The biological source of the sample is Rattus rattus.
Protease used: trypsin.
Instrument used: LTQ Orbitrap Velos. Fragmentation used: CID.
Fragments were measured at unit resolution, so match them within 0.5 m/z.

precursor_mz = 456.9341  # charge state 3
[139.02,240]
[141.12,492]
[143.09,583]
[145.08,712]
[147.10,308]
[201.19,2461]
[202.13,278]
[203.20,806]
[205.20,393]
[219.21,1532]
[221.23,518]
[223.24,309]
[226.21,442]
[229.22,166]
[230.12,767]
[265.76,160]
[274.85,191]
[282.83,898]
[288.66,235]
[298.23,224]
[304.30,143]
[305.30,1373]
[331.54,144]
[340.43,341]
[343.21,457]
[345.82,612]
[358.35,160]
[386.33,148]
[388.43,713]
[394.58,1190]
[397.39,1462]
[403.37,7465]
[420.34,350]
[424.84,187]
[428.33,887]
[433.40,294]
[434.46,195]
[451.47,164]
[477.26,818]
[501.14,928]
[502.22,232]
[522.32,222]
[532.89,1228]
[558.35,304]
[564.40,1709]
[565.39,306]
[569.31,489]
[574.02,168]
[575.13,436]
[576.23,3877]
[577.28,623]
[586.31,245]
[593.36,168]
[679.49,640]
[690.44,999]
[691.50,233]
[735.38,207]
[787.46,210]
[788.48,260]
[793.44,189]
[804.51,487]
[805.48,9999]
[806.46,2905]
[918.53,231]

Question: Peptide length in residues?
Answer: Peptide length = 7 residues.

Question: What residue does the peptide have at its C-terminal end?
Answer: K, lysine.

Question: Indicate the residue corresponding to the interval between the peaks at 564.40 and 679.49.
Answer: Observed 115.09, residue mass 115.03, matched to aspartate (D).

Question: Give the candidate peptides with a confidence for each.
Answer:
1) [iTRAQ8plex]-DGVNDIK[iTRAQ8plex] - 99%

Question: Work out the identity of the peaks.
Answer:
- y1^2, 226.21
- y2^2, 282.83
- b4^2, 345.82
- y4^2, 397.39
- b5^2, 403.37
- b1, 420.34
- y1-18, 433.40
- b2, 477.26
- b3-18, 558.35
- y2, 564.40
- y2 iso1, 565.39
- b3, 576.23
- b3 iso1, 577.28
- y3, 679.49
- b4, 690.44
- b4 iso1, 691.50
- b5-18, 787.46
- b5, 805.48
- b5 iso1, 806.46
- b6, 918.53

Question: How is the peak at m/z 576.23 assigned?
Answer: The signal at m/z 576.23 corresponds to b3, namely the first 3 residues (DGV), charge 1+.

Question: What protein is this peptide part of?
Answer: cAMP-dependent protein kinase catalytic subunit beta (Prkacb, Q05759, Rattus norvegicus), residues 270 to 276.